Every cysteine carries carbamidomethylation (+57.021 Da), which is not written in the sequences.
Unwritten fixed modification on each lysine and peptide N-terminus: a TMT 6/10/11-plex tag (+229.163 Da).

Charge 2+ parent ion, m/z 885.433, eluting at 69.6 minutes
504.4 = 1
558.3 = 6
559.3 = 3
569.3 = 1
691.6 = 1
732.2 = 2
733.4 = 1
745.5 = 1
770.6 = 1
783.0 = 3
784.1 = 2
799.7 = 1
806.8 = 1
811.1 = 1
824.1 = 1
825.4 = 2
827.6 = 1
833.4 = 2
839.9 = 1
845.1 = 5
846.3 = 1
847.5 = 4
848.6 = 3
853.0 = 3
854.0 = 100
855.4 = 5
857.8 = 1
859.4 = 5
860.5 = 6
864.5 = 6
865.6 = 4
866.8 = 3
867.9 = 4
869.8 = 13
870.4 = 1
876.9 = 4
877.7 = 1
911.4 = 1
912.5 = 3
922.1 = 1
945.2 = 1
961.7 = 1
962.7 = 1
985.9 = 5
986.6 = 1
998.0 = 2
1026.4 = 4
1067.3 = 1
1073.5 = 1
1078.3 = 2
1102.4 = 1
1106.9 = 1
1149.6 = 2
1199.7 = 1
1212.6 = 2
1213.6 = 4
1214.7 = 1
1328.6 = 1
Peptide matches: {"NVDWDMM[Oxidation]EQK": 0.55, "NVDWDM[Oxidation]MEQK": 0.35}
Organism: Homo sapiens
Peak annotations for the first candidate: 1026.4 -> y6+, 558.3 -> b3+, 859.4 -> b5+, 559.3 -> b3+ 13C

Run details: Species: Homo sapiens. The sample: fraction: 18. Digestion enzyme: trypsin. Instrument: Orbitrap Fusion Lumos (fragmentation by CID). Low-resolution MS/MS; allow 0.5 m/z on fragment masses.